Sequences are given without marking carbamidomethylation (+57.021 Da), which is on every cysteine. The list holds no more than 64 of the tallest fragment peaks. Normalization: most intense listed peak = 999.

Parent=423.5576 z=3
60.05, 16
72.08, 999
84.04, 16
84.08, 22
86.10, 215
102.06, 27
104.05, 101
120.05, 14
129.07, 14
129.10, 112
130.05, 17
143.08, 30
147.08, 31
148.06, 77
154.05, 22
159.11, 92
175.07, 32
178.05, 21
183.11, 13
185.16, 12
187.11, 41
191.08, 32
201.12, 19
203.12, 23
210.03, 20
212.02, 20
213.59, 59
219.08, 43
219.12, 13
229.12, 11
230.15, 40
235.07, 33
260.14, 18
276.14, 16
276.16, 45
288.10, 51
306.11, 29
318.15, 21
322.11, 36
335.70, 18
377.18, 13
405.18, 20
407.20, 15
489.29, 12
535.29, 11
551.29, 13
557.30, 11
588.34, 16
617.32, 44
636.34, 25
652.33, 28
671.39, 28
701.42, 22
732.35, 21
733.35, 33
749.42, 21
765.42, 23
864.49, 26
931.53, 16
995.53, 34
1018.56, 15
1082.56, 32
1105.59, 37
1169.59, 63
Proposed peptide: VSSMVLTKM(+15.99)KE (80%) / VSSM(+15.99)VLTKMKE (15%)
The doubt is over which residue is modified.
Protein match: Heat shock cognate 71 kDa protein (HSPA8, P11142)
Residues: 119-129
Organism: Homo sapiens
Ions assigned under the best match: 60.05: immonium S; 72.08: immonium V; 84.04: immonium E-H2O; 84.08: immonium K-NH3; 86.10: immonium L/I; 102.06: immonium E; 104.05: immonium M; 130.05: y1-H2O; 147.08: internal SS-CO; 148.06: y1; 159.11: a2; 175.07: internal SS; 187.11: b2; 191.08: internal SM-CO; 219.08: internal SM; 230.15: internal TK; 276.14: internal KM(+15.99); 276.16: y2; 288.10: internal SSM-H2O; 306.11: internal SSM; 318.15: internal SMV; 377.18: a4; 405.18: b4; 551.29: y4; 588.34: y5-CH4SO; 652.33: y5; 701.42: y6-CH4SO; 765.42: y6; 864.49: y7; 931.53: y8-CH4SO; 995.53: y8; 1018.56: y9-CH4SO; 1082.56: y9; 1105.59: y10-CH4SO; 1169.59: y10

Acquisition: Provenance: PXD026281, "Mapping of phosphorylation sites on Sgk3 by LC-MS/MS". Taxon: Homo sapiens. The sample: strain: Sf9 insect cells (expression host); material: purified recombinant Sgk3 protein; extract: GluC digest. Enzymatic digestion was performed using Glu-C. Tandem mass spectra were obtained on Q Exactive. Fragment m/z values are singly charged equivalents where a charge could be assigned, and as recorded otherwise.